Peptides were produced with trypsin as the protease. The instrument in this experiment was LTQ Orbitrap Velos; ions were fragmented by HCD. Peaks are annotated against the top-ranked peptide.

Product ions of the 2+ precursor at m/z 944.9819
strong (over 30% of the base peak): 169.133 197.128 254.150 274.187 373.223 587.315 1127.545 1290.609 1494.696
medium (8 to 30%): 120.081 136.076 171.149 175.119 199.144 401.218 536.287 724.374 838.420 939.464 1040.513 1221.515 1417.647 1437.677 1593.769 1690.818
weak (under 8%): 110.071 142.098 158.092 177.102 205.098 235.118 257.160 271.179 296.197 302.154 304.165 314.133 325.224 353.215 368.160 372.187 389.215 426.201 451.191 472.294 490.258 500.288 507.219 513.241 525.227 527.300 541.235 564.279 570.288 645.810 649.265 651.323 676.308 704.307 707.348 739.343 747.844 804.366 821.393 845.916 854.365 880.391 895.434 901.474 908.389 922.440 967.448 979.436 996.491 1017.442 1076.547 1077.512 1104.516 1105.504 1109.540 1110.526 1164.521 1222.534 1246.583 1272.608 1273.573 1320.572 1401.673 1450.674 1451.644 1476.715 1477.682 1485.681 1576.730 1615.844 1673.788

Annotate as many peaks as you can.
175.119 = y1; 274.187 = y2; 389.215 = y3; 490.258 = y4; 587.315 = y5; 724.374 = y6; 838.420 = y7; 939.464 = y8; 1040.513 = y9; 1127.545 = y10; 564.279 = y10(2+); 1290.609 = y11; 645.810 = y11(2+); 1437.677 = y12; 1494.696 = y13; 1593.769 = y14; 1690.818 = y15; 845.916 = y15(2+); 199.144 = b2; 296.197 = b3; 158.092 = y1-NH3; 257.160 = y2-NH3; 372.187 = y3-NH3; 570.288 = y5-NH3; 707.348 = y6-NH3; 821.393 = y7-NH3; 922.440 = y8-NH3; 1109.540 = y10-H2O; 1110.526 = y10-NH3; 1272.608 = y11-H2O; 1273.573 = y11-NH3; 1477.682 = y13-NH3; 739.343 = y13-NH3(2+); 1576.730 = y14-NH3; 1673.788 = y15-NH3; 171.149 = a2; 169.133 = internal VP-CO; 177.102 = internal GF-CO; 197.128 = internal VP; 205.098 = internal GF; 235.118 = internal HP; 254.150 = internal PVG; 304.165 = internal VGF; 314.133 = internal PTD; 368.160 = internal GFY; 401.218 = internal PVGF; 451.191 = internal HPTD; 110.071 = imm. H; 120.081 = imm. F; 136.076 = imm. Y

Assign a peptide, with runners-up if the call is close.
VVPVGFYSTTNHPTDVR
Posterior probability: 99%

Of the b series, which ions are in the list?
b2 and b3.

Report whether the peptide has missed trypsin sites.
Missed sites: 0.

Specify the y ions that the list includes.
y1, y2, y3, y4, y5, y6, y7, y8, y9, y10, y11, y12, y13, y14 and y15.

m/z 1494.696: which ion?
Assignment for m/z 1494.696: y13, i.e. the last 13 residues (GFYSTTNHPTDVR), charge 1+.